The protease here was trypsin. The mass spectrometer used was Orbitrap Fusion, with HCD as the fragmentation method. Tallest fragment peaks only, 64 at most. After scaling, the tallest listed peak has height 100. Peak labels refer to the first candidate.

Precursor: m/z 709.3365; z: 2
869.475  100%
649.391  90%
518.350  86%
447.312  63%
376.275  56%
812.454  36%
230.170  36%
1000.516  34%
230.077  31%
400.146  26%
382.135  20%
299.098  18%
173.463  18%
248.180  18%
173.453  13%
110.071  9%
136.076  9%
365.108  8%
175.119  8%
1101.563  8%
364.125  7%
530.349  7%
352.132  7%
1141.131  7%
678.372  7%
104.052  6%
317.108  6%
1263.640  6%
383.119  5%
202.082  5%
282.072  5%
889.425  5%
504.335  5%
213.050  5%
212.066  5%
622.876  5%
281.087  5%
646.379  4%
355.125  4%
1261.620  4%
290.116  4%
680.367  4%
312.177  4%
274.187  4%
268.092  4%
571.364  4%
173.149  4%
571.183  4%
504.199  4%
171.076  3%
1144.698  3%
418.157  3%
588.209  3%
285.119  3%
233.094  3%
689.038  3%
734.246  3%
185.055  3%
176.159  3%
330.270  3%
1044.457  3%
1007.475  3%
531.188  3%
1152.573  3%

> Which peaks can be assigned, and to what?
376.275 -> y1+, 447.312 -> y2+, 518.350 -> y3+, 649.391 -> y4+, 812.454 -> y5+, 869.475 -> y6+, 1000.516 -> y7+, 1101.563 -> y8+, 230.077 -> b2+, 317.108 -> b3+, 418.157 -> b4+, 212.066 -> b2-H2O+, 213.050 -> b2-NH3+, 299.098 -> b3-H2O+, 400.146 -> b4-H2O+, 531.188 -> b5-H2O+, 588.209 -> b6-H2O+, 202.082 -> a2+, 233.094 -> TM internal, 290.116 -> TMG internal, 352.132 -> MGY internal, 104.052 -> Imm-M, 136.076 -> Imm-Y, 230.170 -> tag ion

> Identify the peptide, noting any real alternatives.
* DNSTMGYMAAK(+229.16): confident, 99%

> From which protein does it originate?
Heat shock protein HSP 90-alpha (HSP90AA1, P07900), residues 621 to 631.

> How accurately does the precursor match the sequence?
The theoretical value, m/z 709.3363, yields a relative error of +0.3 ppm.